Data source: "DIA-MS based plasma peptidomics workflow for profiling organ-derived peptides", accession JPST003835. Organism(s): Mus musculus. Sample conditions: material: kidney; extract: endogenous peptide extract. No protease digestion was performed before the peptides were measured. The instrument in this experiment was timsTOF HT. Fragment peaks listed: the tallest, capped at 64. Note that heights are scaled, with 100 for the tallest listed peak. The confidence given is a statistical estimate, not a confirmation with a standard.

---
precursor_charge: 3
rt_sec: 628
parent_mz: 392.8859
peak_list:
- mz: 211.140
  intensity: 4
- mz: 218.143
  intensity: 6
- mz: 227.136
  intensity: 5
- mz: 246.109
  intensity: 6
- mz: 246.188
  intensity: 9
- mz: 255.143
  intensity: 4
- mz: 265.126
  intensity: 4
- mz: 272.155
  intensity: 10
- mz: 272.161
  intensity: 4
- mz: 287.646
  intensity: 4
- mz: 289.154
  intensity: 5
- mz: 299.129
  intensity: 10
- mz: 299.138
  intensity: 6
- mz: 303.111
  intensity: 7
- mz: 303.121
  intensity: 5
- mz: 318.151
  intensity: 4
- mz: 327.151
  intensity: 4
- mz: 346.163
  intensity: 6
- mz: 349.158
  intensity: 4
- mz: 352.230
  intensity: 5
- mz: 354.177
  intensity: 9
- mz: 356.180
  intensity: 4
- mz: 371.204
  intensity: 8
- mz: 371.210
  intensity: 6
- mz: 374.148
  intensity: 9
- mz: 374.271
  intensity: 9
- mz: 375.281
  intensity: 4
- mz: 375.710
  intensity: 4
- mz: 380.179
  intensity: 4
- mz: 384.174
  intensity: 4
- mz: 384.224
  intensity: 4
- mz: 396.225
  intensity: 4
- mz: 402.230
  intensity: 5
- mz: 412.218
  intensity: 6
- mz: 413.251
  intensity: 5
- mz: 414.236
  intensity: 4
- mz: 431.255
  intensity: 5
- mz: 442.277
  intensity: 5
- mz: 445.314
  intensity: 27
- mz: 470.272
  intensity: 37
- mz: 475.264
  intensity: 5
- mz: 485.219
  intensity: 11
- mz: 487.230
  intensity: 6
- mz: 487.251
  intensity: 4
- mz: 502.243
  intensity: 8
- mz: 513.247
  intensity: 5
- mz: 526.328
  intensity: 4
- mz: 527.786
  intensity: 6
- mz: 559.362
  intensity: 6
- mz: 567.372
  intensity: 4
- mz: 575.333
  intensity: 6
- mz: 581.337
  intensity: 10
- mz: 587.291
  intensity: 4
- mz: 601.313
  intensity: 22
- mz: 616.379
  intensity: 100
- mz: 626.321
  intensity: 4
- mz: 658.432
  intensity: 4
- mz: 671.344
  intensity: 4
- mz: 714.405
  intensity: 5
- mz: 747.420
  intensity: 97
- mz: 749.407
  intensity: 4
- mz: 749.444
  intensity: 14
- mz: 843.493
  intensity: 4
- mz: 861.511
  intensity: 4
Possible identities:
1. SASAIMGNAKVK: confident, 99%
Modified residues: none
Calculated monoisotopic mass: 1175.6332 Da
Precursor mass error: +2.2 ppm
Bonds covered: 5 of 11
Peak annotations:
246.109 b3
272.161 int. SAI
299.138 b4-18
303.111 int. MGN
371.204 int. GNAK
374.148 int. MGNA
412.218 b5-18
413.251 int. NAKV
445.314 y4
559.362 y5
616.379 y6
747.420 y7